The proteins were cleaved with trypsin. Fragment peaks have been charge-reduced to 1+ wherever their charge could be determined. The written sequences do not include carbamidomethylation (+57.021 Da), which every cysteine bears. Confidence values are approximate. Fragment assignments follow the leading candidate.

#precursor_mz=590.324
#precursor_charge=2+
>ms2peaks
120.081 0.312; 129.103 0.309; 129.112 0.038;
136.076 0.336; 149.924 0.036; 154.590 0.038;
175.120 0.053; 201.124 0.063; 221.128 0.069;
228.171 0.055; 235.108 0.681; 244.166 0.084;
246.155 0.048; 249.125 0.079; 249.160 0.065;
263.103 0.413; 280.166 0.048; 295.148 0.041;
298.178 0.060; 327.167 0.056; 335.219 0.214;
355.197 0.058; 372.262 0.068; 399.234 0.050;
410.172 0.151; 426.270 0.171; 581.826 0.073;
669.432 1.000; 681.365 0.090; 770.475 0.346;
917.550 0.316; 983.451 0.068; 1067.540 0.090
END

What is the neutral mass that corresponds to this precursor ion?
Taking the proton mass 1.00728 off the m/z and then multiplying by 2 gives 1178.633 Da.

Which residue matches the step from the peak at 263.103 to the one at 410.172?
With a residue mass of 147.068, phenylalanine (F) matches the gap of 147.069.

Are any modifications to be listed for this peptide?
Negative.

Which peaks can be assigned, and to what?
244.166 -> y(2)+ +PK; 372.262 -> y(3)+ +K; 669.432 -> y(6)+ +PTV; 335.219 -> y(6)++; 770.475 -> y(7)+ +T; 917.550 -> y(8)+ +F; 263.103 -> b(2)+ +DF; 410.172 -> b(3)+ +F; 129.103 -> y(1)-H2O+; 235.108 -> a(2)+; 201.124 -> internal-TV; 221.128 -> internal-FT-CO; 228.171 -> internal-VK; 249.125 -> internal-FT; 280.166 -> internal-PTV-H2O; 298.178 -> internal-PTV; 426.270 -> internal-PTVK; 120.081 -> Imm-F

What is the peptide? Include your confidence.
DFFTPTVKPK
Probability correct: 99%

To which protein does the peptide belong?
Dual specificity protein kinase Ttk (LOC113494617, A0A7E5VKL5, Trichoplusia ni), residues 67 to 76.